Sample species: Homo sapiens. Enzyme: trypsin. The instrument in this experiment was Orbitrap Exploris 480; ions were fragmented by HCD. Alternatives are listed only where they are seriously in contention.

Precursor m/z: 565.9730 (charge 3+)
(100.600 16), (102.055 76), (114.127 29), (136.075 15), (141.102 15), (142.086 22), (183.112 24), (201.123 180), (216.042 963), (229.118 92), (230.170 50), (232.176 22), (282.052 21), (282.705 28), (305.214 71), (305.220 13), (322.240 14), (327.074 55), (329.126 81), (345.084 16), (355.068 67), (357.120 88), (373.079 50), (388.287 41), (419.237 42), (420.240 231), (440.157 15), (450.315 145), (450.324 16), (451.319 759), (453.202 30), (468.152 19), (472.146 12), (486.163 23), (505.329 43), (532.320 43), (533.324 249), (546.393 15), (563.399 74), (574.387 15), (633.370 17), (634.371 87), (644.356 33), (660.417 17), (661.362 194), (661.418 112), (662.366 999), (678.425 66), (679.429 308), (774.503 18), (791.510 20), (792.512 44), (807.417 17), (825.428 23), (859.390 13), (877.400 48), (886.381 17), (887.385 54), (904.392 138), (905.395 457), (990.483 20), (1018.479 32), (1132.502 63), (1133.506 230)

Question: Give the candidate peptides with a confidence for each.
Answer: [TMTpro]-Y[Phospho]PC[Carbamidomethyl]VLDLK[TMTpro]
Probability correct: 98%

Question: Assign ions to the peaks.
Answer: 136.075: imm(Y), 216.042: imm(Y(ph)), 282.705: y2(2+), 305.214: tag ion, 451.319: y1, 546.393: y2-H2O, 661.418: y3-H2O, 679.429: y3, 774.503: y4-H2O, 792.512: y4, 886.381: b4-H2O, 904.392: b4, 1132.502: b6

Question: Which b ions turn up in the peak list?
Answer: b4 and b6.

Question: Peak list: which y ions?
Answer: y1, y2, y3 and y4.